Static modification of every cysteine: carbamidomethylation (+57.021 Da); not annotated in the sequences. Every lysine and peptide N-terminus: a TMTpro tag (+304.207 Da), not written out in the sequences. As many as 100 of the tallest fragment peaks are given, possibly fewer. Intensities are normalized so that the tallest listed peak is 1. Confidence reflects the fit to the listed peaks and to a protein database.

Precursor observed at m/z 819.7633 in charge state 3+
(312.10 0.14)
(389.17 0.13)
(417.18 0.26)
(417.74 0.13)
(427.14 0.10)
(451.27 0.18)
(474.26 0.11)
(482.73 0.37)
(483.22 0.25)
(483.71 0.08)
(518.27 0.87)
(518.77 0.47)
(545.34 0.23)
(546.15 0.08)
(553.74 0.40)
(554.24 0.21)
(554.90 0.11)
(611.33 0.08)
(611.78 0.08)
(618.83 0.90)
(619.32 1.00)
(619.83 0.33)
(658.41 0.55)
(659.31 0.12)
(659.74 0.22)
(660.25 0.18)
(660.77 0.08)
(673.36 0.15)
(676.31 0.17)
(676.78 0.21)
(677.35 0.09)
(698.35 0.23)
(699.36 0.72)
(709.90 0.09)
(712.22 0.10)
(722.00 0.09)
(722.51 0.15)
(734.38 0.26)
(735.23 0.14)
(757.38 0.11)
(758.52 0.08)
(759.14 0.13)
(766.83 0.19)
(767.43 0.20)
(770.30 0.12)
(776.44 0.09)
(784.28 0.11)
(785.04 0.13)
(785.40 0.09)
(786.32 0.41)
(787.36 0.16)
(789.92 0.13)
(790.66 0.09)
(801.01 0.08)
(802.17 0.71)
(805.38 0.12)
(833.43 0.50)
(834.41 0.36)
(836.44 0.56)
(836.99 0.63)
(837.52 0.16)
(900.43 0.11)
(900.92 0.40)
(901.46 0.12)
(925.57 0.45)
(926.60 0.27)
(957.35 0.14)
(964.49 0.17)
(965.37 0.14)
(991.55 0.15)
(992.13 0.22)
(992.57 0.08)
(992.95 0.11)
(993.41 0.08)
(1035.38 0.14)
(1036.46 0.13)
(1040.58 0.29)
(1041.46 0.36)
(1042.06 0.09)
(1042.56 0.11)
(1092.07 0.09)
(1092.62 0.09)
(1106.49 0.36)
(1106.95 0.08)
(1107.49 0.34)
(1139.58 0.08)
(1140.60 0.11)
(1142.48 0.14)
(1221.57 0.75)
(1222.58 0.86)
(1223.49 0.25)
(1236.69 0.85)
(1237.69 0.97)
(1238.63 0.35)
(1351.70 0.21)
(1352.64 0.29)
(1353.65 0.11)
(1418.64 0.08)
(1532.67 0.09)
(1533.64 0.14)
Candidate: WDQVMAADPVDPAVLADLAR
Posterior probability: 99%
PTMs: only the fixed ones
Bond coverage: 13 of 19
Organism: Streptomyces formicae
Neutral mass: 2456.268 Da
Matched peaks: [(474.26, "y4+"), (545.34, "y5+"), (658.41, "y6+"), (757.38, "y7+"), (925.57, "y9+"), (1040.58, "y10+"), (1139.58, "y11+"), (1236.69, "y12+"), (619.32, "y12++"), (1351.70, "y13+"), (676.31, "y13++"), (712.22, "y14++"), (734.38, "b3+"), (833.43, "b4+"), (964.49, "b5+"), (1221.57, "b8+"), (611.78, "b8++"), (1532.67, "b11+"), (766.83, "b11++"), (900.92, "b14++"), (1106.49, "b7+ or b18++"), (546.15, "y5+ isotope"), (659.31, "y6+ isotope"), (735.23, "b3+ isotope"), (965.37, "b5+ isotope")]

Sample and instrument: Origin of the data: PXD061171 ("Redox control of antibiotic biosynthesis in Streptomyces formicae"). The origin of the sample is Streptomyces formicae. Experimental condition: material: whole-cell biomass; medium: SFM agar; time: 5 days growth. Digestion of the proteins employed trypsin. Acquisition details: instrument Orbitrap Eclipse, fragmentation CID. Expect fragment mass errors of up to 0.5 m/z.